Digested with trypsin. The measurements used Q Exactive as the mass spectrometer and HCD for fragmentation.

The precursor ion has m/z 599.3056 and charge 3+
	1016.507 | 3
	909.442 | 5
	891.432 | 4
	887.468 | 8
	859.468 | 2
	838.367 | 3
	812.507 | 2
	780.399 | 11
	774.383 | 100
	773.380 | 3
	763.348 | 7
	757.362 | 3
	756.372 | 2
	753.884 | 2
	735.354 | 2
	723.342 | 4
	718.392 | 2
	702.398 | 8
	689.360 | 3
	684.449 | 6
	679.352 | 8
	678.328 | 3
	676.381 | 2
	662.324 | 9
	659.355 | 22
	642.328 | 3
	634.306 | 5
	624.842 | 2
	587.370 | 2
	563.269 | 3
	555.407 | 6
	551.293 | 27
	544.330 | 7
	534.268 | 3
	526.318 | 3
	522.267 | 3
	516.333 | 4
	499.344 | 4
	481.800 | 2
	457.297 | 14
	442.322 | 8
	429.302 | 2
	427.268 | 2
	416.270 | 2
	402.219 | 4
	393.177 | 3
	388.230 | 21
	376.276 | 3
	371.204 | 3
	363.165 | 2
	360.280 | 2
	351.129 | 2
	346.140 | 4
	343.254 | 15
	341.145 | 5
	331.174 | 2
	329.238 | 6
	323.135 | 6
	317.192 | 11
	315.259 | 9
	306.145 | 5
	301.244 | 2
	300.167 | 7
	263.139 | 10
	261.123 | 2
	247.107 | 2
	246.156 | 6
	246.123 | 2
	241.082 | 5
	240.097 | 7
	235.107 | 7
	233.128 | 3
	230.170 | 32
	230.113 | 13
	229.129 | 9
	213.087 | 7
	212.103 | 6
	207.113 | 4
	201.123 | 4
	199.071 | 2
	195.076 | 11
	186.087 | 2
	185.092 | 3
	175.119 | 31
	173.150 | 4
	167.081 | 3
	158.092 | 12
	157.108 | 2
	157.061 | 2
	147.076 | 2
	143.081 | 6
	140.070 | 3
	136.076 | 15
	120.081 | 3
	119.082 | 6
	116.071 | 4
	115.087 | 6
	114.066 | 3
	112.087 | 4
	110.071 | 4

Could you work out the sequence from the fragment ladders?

The precursor ion at m/z 599.3056 carries charge 3+, so its neutral mass is 1794.895 Da.

With water plus a proton (19.018) as the starting point, the y ladder from the C-terminus reads:
y1 175.119: +156.101 = R
y2 246.156: +71.037 = A
y3 317.192: +71.036 = A
y4 388.230: +71.038 = A
y5 551.293: +163.063 = Y
y6 679.352: +128.059 = Q
y7 780.399: +101.047 = T
y8 909.442: +129.043 = E
Subtract the last y ion from the whole peptide (MH+): 886.46 = a gap that this step does not resolve

The b-ion series, read from the N-terminus, with a start of 1.007 (one proton):
b1 343.254: +342.247 = L/I with the terminal +229.16
b2 457.297: +114.043 = N
b3 544.330: +87.033 = S
b4 659.355: +115.025 = D
b5 774.383: +115.028 = D
b6 887.468: +113.085 = L/I
b7 1016.507: +129.039 = E

With a calculated mass of 1794.895 Da, (tmt)-LNSDDIETQYAAAR is the matched peptide. These steps cannot tell L from I.

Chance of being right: 0.99
Fragment assignments:
* 112.087 = imm. R-NH3
* 115.087 = internal-AA-CO
* 136.076 = imm. Y
* 143.081 = internal-AA
* 157.108 = y_1-H2O
* 158.092 = y_1-NH3
* 175.119 = y_1
* 207.113 = internal-YA-CO
* 212.103 = internal-TQ-H2O
* 229.129 = y_2-NH3
* 230.113 = internal-TQ
* 230.170 = intact tag
* 235.107 = internal-YA
* 246.156 = y_2
* 300.167 = y_3-NH3
* 306.145 = internal-YAA
* 315.259 = a_1
* 317.192 = y_3
* 343.254 = b_1
* 363.165 = internal-QYA
* 371.204 = y_4-NH3
* 388.230 = y_4
* 393.177 = internal-TQY
* 429.302 = a_2
* 457.297 = b_2
* 516.333 = a_3
* 526.318 = b_3-H2O
* 534.268 = y_5-NH3
* 544.330 = b_3
* 551.293 = y_5
* 642.328 = b_4-NH3
* 659.355 = b_4
* 662.324 = y_6-NH3
* 679.352 = y_6
* 756.372 = b_5-H2O
* 757.362 = b_5-NH3
* 774.383 = b_5
* 780.399 = y_7
* 859.468 = a_6
* 887.468 = b_6
* 891.432 = y_8-H2O
* 909.442 = y_8
* 1016.507 = b_7